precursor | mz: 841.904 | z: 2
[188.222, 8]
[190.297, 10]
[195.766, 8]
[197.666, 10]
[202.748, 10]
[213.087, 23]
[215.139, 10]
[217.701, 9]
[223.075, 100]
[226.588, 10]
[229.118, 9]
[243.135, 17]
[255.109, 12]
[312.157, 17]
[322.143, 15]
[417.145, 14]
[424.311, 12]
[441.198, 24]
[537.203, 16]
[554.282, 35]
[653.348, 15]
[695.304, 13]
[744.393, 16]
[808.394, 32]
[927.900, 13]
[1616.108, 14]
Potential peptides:
1. LFM[Oxidation]GTELPDVELVGM[Oxidation], 0.90
Mods: oxidation on M3 and oxidation on M15; Molecular formula: C74H119N15O25S2; Theoretical neutral mass: 1681.7943 Da; Backbone bonds with an ion: 4 of 14; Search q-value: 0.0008; Organism: Chlorobaculum tepidum; Order not shown by the fragments: L1-E6, P8-L12, G14-M15
Peak labels: 223.075 -> y2+, 322.143 -> y3+, 695.304 -> b6+, 808.394 -> b7+, 744.393 -> b7-CH4SO+, 312.157 -> PDV internal, 441.198 -> PDVE internal, 554.282 -> PDVEL internal, 653.348 -> PDVELV internal

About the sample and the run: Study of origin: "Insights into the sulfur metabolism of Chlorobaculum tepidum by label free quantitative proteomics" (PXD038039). The analysed material came from Chlorobaculum tepidum TLS. Proteolytic enzyme: trypsin. Fragmentation = HCD.